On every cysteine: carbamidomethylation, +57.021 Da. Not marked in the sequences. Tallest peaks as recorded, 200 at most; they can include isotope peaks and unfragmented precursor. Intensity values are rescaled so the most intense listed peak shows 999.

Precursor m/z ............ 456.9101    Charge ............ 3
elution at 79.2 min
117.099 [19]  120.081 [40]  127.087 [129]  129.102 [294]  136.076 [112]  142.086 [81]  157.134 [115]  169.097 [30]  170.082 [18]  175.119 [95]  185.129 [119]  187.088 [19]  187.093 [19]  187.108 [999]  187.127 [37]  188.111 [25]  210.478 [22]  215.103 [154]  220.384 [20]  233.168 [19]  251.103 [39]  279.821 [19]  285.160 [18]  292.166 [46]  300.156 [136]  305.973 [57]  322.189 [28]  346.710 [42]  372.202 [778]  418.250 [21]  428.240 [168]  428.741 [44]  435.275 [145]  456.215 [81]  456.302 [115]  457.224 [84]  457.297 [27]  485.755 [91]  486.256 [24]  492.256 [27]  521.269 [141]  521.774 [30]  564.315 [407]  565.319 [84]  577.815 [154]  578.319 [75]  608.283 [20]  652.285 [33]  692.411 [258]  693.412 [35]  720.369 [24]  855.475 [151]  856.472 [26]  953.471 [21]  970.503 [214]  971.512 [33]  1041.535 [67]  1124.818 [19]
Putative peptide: DVLADYKELFR (99%)
Mods: none; Theoretical neutral mass: 1367.7085 Da; Error: -0.0 ppm; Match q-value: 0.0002; Protein: D-alanine--D-alanyl carrier protein ligase (dltA, Q183T6); Protein positions: 217-227; Order taken from the database: D1-V2
Identified fragments: 120.081 immonium F, 136.076 immonium Y, 157.134 int(LA-CO), 175.119 y1, 185.129 int(LA), 187.108 a2, 188.111 a2 13C, 215.103 b2, 292.166 int(YK), 300.156 int(LAD), 322.189 y2, 346.710 y5^2, 418.250 y3-NH3, 428.240 y6^2, 428.741 y6^2 13C, 435.275 y3, 485.755 y7^2, 486.256 y7^2 13C, 521.269 y8^2, 521.774 y8^2 13C, 564.315 y4, 565.319 y4 13C, 577.815 y9^2, 578.319 y9^2 13C, 692.411 y5, 693.412 y5 13C, 855.475 y6, 856.472 y6 13C, 953.471 y7-NH3, 970.503 y7, 971.512 y7 13C, 1041.535 y8

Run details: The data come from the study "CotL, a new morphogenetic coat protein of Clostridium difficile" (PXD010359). The sample derives from Clostridioides difficile 630. The proteins were cleaved with trypsin. Note that the data were acquired on Q Exactive HF with HCD fragmentation.